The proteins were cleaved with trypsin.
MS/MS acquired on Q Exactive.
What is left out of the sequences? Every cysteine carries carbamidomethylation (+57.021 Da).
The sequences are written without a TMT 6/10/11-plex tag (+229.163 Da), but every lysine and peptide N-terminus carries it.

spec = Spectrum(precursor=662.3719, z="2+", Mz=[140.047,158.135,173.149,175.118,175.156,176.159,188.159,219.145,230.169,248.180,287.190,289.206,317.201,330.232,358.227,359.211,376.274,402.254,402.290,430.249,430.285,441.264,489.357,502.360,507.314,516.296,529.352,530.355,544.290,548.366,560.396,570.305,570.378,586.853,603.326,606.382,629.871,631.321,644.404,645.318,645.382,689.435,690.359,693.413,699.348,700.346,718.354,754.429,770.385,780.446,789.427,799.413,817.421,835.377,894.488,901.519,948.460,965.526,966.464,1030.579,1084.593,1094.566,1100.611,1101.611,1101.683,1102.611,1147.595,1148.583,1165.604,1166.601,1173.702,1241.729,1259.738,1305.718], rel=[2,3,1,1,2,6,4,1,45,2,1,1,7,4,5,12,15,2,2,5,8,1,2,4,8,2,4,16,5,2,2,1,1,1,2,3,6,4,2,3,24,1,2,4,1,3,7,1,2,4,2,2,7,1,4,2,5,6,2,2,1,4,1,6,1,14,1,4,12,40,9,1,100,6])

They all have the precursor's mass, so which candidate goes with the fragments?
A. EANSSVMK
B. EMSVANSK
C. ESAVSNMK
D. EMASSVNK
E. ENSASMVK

Final answer: A, EANSSVMK. Matching b and y ions: 14 for A, 4 for B, 6 for C, 4 for D and 8 for E.

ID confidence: 0.99
Fragment matches: 376.274 -> y1 +K, 507.314 -> y2 +M, 606.382 -> y3 +V, 693.413 -> y4 +S, 780.446 -> y5 +S, 894.488 -> y6 +N, 965.526 -> y7 +A, 359.211 -> b1 +E, 430.249 -> b2 +A, 544.290 -> b3 +N, 631.321 -> b4 +S, 718.354 -> b5 +S, 817.421 -> b6 +V, 948.460 -> b7 +M, 700.346 -> b5-H2O, 799.413 -> b6-H2O, 402.254 -> a2, 516.296 -> a3, 603.326 -> a4, 690.359 -> a5, 789.427 -> a6, 230.169 -> cleaved tag